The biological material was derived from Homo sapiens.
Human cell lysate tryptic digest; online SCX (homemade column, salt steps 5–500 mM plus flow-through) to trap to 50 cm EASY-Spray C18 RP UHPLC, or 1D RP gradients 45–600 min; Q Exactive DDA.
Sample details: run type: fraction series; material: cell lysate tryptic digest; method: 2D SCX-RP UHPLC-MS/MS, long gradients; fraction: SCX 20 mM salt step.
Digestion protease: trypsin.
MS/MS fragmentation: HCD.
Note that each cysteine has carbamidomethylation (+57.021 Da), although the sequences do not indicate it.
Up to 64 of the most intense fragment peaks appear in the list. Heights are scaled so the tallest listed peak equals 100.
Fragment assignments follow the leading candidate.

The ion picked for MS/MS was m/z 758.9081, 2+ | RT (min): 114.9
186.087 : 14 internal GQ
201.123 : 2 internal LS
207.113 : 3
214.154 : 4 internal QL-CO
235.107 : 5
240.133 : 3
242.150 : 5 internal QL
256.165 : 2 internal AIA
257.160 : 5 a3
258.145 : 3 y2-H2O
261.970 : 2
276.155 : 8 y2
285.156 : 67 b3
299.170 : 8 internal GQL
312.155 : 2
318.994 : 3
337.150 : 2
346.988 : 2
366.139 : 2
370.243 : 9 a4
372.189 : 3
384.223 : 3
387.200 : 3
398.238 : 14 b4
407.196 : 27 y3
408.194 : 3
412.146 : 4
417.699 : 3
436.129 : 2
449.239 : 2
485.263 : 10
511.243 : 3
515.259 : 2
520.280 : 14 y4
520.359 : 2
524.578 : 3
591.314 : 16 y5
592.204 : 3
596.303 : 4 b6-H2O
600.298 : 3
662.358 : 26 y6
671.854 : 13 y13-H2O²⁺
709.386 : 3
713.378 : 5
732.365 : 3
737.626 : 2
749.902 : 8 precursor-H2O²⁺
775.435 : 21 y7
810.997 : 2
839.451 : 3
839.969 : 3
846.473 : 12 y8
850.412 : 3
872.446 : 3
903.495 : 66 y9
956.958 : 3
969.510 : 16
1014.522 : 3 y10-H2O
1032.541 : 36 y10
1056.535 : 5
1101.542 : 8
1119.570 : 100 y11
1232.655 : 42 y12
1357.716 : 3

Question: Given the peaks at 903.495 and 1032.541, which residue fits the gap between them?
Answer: Observed 129.046, residue mass 129.043, matched to glutamate (E).

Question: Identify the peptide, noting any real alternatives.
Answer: VGQLSEGAIAAIMQ[+0.9840]K (99%)

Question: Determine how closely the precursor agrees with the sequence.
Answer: Against the calculated m/z of 758.9056, the error is +3.3 ppm.